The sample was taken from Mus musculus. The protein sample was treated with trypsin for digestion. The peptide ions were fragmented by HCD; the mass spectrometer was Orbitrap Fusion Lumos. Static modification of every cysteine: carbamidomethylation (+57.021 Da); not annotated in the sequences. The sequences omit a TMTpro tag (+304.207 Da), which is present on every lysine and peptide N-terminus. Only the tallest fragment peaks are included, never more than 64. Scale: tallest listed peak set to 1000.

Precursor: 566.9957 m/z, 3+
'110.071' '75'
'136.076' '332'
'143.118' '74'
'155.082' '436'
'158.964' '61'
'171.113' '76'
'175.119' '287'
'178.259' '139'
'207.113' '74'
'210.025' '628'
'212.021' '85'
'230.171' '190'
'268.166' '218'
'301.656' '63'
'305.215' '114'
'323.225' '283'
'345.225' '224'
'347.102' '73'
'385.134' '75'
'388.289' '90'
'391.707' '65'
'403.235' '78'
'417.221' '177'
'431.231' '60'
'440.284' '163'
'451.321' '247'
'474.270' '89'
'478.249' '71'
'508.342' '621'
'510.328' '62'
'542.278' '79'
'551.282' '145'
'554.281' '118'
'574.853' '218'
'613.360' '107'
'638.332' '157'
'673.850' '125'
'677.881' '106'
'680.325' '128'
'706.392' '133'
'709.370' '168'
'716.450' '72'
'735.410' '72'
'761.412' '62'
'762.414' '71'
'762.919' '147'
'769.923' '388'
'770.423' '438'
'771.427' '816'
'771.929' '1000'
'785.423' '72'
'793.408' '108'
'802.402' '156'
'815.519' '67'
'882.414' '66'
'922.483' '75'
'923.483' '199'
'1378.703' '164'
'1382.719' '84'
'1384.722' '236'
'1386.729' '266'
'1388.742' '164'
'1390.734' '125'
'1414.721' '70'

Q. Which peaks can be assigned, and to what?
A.
175.119 y1 +R
345.225 y3 +GL
474.270 y4 +E
510.328 y6++ +LK
574.853 y7++ +E
551.282 b2 +MD
680.325 b3 +E
793.408 b4 +L
613.360 b5++ +K
677.881 b6++ +E
706.392 b7++ +G
305.215 whole tag

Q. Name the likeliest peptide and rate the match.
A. MDELKEGLR
Certainty: 99%

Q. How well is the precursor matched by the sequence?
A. The mass error is +1.3 ppm, as the calculated m/z is 566.9950.

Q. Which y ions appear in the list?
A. y1, y3, y4, y6 and y7.